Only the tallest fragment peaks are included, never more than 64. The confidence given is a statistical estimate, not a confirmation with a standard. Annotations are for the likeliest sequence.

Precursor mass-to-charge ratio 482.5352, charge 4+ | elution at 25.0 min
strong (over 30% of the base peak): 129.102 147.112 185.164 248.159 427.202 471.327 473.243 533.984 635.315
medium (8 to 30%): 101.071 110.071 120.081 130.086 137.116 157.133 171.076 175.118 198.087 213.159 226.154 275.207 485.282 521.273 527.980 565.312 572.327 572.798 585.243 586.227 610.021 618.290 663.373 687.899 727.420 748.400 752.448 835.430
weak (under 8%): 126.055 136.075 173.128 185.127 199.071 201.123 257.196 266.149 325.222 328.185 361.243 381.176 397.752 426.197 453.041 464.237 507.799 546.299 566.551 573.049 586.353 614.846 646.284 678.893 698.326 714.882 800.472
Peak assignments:
ion	m/z
y1-H2O	129.10
y14³⁺	533.98
a2	185.16
y1	147.11
y4	471.33
y1-NH3	130.09
y12²⁺	687.90
b2	213.16
y2	275.21
y16³⁺	610.02
y15³⁺	572.33
y14²⁺	800.47
y5	586.35
y2-H2O	257.20
b3	328.19
y12-H2O²⁺	678.89
y11-H2O²⁺	614.85
internal PVK	325.22
First choice: VIDPKKAMAMKKDPVKK
Confidence in the match: secure
Next best: -
Mods: none | Monoisotopic mass: 1926.1158 Da | Protein match: Heterogeneous nuclear ribonucleoprotein A/B (HNRNPAB, Q99729) | Position in protein: 138-154 | Species: Homo sapiens | Precursor neutral mass: 1926.112 Da | Residues whose order the peaks leave open: P4-K5, K6-K12, P14-V15

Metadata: Sample source (organism): Homo sapiens. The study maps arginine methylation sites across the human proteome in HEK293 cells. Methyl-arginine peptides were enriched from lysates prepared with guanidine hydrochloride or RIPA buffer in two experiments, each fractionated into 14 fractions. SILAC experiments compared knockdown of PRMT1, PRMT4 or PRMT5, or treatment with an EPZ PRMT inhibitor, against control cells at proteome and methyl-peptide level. The digesting enzyme was trypsin. The spectra were recorded with HCD fragmentation.